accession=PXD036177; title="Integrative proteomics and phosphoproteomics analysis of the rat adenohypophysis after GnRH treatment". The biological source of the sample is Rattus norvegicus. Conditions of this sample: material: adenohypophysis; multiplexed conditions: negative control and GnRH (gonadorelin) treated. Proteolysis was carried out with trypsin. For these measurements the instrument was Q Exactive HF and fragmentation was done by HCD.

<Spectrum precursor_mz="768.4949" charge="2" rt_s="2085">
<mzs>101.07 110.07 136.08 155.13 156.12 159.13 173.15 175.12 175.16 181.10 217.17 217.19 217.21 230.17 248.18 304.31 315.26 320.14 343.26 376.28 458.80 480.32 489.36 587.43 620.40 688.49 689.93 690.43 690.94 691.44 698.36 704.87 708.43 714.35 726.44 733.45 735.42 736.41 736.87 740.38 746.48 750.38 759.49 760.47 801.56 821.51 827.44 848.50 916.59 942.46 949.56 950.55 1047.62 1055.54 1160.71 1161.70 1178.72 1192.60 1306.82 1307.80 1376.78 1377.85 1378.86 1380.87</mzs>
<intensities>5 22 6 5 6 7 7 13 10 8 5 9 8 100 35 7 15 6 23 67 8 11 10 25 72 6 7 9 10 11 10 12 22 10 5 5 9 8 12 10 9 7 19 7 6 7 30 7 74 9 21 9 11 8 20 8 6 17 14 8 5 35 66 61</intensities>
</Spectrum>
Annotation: y1 = 376.28; y2 = 489.36; y3 = 620.40; y4 = 735.42; y5 = 848.50; y6 = 949.56; b1 = 587.43; b2 = 688.49; b3 = 801.56; b4 = 916.59; b4++ = 458.80; b5 = 1047.62; b6 = 1160.71; parent-H2O++ = 759.49; cleaved tag = 230.17
Sequences that fit:
1) (+229.16)-K(+229.16)TLDMIK(+229.16) - 99%
Mods: a TMT 6/10/11-plex tag on the N-terminus, a TMT 6/10/11-plex tag on K1 and a TMT 6/10/11-plex tag on K7; Error: +1.8 ppm; Explained intensity: 41%; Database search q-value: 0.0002; From protein: Endoplasmin (Hsp90b1, Q66HD0); Taxon: Rattus norvegicus; Order not fixed by the main ion series: none
Likely co-fragmented peptide: (+229.16)-IHIDLPNEQAR [z=2] - y1 = 175.12; b2 = 480.32; b4 = 708.43; y6 = 714.35; b5 = 821.51; y7 = 827.44; y8 = 942.46; y10 = 1192.60